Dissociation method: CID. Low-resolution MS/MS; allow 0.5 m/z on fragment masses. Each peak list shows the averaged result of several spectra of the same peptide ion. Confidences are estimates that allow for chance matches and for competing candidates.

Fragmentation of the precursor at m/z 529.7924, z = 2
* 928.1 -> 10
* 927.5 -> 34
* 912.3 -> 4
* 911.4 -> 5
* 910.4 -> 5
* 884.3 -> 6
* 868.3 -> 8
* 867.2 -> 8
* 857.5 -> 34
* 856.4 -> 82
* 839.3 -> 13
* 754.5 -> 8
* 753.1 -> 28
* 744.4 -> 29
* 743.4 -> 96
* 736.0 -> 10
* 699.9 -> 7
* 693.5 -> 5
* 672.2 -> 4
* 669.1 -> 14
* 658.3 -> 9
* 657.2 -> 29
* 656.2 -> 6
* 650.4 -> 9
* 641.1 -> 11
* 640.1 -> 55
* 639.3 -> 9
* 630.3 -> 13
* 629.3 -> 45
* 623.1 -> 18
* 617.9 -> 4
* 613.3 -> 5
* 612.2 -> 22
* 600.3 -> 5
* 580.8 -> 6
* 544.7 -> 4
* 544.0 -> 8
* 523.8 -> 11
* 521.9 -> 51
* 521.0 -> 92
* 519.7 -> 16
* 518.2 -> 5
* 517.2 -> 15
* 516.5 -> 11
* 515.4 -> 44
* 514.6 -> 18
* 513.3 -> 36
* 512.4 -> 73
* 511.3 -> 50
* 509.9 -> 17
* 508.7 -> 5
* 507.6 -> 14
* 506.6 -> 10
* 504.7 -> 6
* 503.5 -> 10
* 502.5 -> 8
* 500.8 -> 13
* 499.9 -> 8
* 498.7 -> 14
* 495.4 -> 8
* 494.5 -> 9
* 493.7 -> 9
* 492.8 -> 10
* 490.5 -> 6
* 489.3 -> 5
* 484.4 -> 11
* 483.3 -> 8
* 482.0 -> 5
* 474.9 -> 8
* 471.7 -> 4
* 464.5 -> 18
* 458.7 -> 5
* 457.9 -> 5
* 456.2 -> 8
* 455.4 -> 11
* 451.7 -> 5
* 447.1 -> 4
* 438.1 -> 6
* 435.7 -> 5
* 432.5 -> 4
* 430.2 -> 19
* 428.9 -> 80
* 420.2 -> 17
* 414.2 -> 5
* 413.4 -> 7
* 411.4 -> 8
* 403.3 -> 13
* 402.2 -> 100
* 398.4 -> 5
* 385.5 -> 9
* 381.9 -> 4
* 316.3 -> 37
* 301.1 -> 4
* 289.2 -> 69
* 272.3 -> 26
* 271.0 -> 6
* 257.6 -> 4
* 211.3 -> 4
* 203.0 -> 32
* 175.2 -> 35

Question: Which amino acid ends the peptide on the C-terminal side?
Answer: Arginine [R].

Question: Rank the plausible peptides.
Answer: MALNNLLNR (near certain)

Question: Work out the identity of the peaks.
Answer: 402.2 [y3+], 743.4 [y6+], 521.0 [precursor-H2O++], 856.4 [y7+], 428.9 [y7++], 289.2 [y2+], 629.3 [y5+], 515.4 [y4+], 316.3 [b3+], 175.2 [y1+ or a2+], 927.5 [y8+], 857.5 [y7+ isotope], 203.0 [b2+], 744.4 [y6+ isotope], 657.2 [b6+], 430.2 [b4+], 464.5 [y8++], 403.3 [y3+ isotope], 630.3 [y5+ isotope], 516.5 [y4+ isotope], 639.3 [b6-H2O+], 658.3 [b6+ isotope], 884.3 [b8+], 910.4 [y8-NH3+]

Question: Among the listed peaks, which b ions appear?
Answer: b2, b3, b4, b6 and b8.

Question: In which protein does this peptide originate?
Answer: Translocation protein sec66 (sec66, Q9UUA4), residues 88 to 96.

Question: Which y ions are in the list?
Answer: y2, y3, y4, y5, y6, y7 and y8.